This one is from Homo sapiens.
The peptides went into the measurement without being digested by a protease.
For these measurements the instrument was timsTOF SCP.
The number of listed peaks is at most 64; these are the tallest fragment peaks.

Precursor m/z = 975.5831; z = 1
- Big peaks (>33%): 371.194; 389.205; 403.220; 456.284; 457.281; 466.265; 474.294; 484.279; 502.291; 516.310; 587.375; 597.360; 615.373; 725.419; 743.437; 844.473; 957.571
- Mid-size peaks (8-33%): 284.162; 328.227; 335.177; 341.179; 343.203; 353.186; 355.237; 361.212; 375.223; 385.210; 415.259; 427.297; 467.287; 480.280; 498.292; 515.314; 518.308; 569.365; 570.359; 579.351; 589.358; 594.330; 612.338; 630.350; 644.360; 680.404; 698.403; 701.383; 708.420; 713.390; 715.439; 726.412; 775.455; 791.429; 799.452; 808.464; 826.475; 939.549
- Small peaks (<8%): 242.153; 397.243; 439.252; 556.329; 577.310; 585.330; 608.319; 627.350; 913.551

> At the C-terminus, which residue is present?
The residue is leucine or isoleucine (L/I).

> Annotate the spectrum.
y3 at 361.212, y4 at 474.294, y5 at 587.375, y7 at 775.455, b4 at 389.205, b5 at 502.291, b6 at 615.373, b7 at 743.437, b8 at 844.473, y3-18 at 343.203, y4-18 at 456.284, y4-17 at 457.281, y5-18 at 569.365, y5-17 at 570.359, b4-18 at 371.194, b5-18 at 484.279, b6-18 at 597.360, b7-18 at 725.419, b7-17 at 726.412, b8-18 at 826.475, a7 at 715.439, parent-18 at 957.571, int(LQ) at 242.153, int(TIL) at 328.227, int(ILQ) at 355.237, int(TSTI) at 403.220, int(STIL) at 415.259

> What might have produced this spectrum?
VTSTILQTI
Reliability: 99%

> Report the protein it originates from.
26S proteasome non-ATPase regulatory subunit 2 (PSMD2, Q13200), residues 534 to 542.

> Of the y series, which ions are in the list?
y3, y4, y5 and y7.